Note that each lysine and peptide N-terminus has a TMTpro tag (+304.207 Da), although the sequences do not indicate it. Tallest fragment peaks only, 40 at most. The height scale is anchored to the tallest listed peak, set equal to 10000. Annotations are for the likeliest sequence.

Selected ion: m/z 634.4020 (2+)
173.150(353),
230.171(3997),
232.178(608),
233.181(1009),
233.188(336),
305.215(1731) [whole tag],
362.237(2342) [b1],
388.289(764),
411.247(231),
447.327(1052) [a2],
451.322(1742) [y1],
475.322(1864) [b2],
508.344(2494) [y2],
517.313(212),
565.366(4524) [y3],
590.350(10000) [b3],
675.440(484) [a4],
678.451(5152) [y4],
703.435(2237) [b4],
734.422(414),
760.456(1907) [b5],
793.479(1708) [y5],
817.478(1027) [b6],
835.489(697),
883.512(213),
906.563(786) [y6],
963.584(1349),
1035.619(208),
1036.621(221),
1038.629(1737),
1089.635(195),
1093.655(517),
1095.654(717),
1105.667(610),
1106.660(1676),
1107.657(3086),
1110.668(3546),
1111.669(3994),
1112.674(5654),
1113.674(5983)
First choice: GLDLGGK (high)
Modified residues: only the fixed ones
Calculated mass: 1266.7793 Da
Precursor error: +8.0 ppm
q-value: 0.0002
Protein: AHNAK nucleoprotein (Ahnak, E9Q616)
Position in protein: 266-272
Taxon: Mus musculus
Neutral mass: 1266.789 Da
Stretches of unproven order: none

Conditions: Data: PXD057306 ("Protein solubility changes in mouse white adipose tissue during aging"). The origin of the sample is Mus musculus. The study examines how protein solubility (the insoluble proteome) changes in mouse white adipose tissue with aging. Soluble and insoluble tissue fractions were labeled with 18-plex TMT, pooled into one mix, and analyzed as a series of basic pH reverse phase fractions. The sample: run type: fraction series; material: white adipose tissue; fraction: basic pH reverse phase fraction 34. The enzyme used for digestion was trypsin. Setup: Q Exactive HF, HCD.